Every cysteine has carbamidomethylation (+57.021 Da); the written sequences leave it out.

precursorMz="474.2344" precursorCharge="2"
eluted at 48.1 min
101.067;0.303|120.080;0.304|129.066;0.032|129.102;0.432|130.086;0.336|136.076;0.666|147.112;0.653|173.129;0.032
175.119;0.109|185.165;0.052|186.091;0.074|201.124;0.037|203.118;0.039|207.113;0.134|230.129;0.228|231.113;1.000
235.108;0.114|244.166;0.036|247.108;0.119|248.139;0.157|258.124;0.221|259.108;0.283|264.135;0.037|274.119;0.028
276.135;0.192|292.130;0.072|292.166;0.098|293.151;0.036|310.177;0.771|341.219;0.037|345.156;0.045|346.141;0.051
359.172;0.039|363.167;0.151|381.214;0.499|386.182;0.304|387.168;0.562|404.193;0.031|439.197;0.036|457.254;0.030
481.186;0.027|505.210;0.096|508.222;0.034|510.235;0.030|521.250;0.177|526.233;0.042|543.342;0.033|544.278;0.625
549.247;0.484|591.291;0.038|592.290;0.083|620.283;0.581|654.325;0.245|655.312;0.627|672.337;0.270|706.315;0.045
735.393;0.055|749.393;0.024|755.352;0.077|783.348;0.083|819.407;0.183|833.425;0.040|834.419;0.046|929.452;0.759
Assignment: QFQYAYK, 0.99
Modified residues: none
Chemical formula: C46H62N10O12
Calculated monoisotopic mass: 946.4549 Da
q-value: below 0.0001
Stretches of unproven order: none
Interpreted peaks: 120.080 -> immonium F; 129.102 -> y1-H2O; 130.086 -> y1-NH3; 136.076 -> immonium Y; 147.112 -> y1; 207.113 -> int YA-CO; 235.108 -> int YA; 248.139 -> a2; 258.124 -> b2-H2O; 259.108 -> b2-NH3; 264.135 -> int QY-CO; 276.135 -> b2; 292.130 -> int QY; 292.166 -> y2-H2O; 293.151 -> y2-NH3; 310.177 -> y2; 363.167 -> int QYA; 381.214 -> y3; 386.182 -> b3-H2O; 387.168 -> b3-NH3; 404.193 -> b3; 439.197 -> int FQY; 510.235 -> int FQYA; 526.233 -> int QYAY; 544.278 -> y4; 549.247 -> b4-H2O; 620.283 -> b5-H2O; 655.312 -> y5-NH3; 672.337 -> y5; 783.348 -> b6-H2O; 819.407 -> y6

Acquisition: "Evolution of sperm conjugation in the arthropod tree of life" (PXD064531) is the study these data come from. Sample details: organism: Cuerna striata; material: spermatostyles (pooled from several males); extract: SDS-PAGE gel slice, in-gel tryptic digest; fraction: gel slice 2. Cleavage enzyme: trypsin. MS used: Orbitrap Fusion Lumos.